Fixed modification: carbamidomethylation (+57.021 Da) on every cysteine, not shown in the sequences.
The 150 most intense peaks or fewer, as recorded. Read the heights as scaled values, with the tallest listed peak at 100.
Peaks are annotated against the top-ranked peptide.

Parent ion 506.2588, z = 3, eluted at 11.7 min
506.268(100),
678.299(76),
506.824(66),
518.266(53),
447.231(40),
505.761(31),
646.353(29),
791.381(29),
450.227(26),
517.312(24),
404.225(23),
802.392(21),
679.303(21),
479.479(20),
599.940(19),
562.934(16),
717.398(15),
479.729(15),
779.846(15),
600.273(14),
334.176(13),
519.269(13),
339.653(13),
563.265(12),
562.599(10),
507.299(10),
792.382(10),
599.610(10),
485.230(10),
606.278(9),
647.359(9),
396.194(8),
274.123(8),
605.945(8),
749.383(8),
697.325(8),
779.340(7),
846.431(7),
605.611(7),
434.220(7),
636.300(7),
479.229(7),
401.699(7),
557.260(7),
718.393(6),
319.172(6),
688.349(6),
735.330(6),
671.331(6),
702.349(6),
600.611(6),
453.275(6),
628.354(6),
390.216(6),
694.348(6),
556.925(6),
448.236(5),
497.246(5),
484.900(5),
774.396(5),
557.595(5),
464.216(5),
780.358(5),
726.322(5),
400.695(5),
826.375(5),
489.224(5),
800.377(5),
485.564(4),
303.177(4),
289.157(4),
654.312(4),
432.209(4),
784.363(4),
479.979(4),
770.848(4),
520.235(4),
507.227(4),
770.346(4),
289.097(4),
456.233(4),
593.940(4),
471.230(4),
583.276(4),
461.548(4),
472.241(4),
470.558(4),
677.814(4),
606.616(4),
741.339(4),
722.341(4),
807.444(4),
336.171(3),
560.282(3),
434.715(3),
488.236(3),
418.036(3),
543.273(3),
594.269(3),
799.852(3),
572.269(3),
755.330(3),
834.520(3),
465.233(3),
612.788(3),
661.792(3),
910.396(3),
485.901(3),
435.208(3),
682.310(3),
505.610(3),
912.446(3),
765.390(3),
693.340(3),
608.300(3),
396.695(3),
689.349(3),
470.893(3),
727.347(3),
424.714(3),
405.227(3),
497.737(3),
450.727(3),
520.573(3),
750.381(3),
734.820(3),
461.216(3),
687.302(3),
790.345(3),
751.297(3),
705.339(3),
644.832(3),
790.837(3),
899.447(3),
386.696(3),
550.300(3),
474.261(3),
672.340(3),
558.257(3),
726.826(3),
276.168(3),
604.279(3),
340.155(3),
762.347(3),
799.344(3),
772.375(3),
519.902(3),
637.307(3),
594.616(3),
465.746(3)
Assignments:
y(2)	303.177
y(3)	404.225
y(4)	517.312
y(5)	646.353
y(6)	717.398
y(7)	846.431
y(11)++	644.832
y(12)++	702.349
b(4)	472.241
b(5)	543.273
b(6)	671.331
b(6)++	336.171
b(7)	800.377
b(7)++	400.695
y(8)-NH3++	479.229
y(10)-NH3++	572.269
y(12)-H2O++	693.340
b(6)-NH3	654.312
y(3) isotope	405.227
y(5) isotope	647.359
b(6) isotope	672.340
Proposed peptides:
  LDKDAQEAELTQR, probability 0.99
Precursor mass error: +1.1 ppm; Bonds covered: 10 of 12; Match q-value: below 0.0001; Neutral mass: 1515.755 Da
Likely interfering peptide: GYLCAGASGR (2+), giving y(3) 319.172, b(3) 334.176, y(5) 447.231, y(6) 518.266, y(7) 678.299, y(8) 791.381

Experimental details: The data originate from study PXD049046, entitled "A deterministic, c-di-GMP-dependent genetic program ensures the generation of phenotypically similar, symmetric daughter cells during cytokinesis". The biological material was derived from Myxococcus xanthus. Sample conditions: material: cells; treatment: biotin 100 µM and cephalexin 35 µg/ml; time: 4 h; medium: 1% CTT liquid medium; extract: streptavidin enrichment of biotinylated proteins, on-bead tryptic digest. Cleaved with trypsin. The fragmentation method was HCD, and the measurements were made on Orbitrap Exploris 480.